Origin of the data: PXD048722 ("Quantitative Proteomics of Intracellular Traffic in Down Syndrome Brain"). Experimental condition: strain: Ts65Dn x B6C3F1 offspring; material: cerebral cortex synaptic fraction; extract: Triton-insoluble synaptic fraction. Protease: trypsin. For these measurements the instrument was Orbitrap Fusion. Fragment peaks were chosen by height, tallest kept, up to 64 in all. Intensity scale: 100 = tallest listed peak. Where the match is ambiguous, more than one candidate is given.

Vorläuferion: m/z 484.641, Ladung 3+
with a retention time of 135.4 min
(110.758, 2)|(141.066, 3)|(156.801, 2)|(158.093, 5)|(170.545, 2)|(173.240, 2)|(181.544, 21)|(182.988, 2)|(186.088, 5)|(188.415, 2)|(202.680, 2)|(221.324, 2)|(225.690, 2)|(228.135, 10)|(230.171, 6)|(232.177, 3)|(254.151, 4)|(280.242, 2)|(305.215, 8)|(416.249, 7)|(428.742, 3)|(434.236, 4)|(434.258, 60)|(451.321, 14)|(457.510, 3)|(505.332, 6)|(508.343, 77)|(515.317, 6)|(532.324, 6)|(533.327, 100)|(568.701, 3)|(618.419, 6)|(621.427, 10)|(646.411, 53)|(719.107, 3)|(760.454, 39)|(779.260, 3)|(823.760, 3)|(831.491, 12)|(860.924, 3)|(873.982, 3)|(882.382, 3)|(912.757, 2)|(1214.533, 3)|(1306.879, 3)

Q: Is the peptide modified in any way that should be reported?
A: Yes, the peptide bears a TMTpro tag on the N-terminus and a TMTpro tag on K8.

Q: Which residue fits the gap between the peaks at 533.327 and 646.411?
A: Delta = 113.084; match: leucine or isoleucine (L/I) (residue mass 113.084).

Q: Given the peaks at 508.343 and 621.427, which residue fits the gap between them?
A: The separation is 113.084, consistent with leucine or isoleucine (L/I) at residue mass 113.084.

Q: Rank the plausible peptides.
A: {"[TMTpro]-EVLNALGK[TMTpro]": "99%"}

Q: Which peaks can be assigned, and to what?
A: 158.09 = internal-NA-CO | 186.09 = internal-NA | 228.14 = internal-LN | 305.22 = whole tag | 434.26 = b1 | 451.32 = y1 | 505.33 = a2 | 508.34 = y2 | 515.32 = b2-H2O | 533.33 = b2 | 618.42 = a3 | 621.43 = y3 | 646.41 = b3 | 760.45 = b4 | 831.49 = b5

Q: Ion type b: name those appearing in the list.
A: b1, b2, b3, b4 and b5.

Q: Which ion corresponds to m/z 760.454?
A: At m/z 760.454 the ion is b4, which denotes the first 4 residues (EVLN), charge 1+.

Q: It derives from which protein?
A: Amine oxidase [flavin-containing] A (Maoa, Q64133), residues 458 to 465.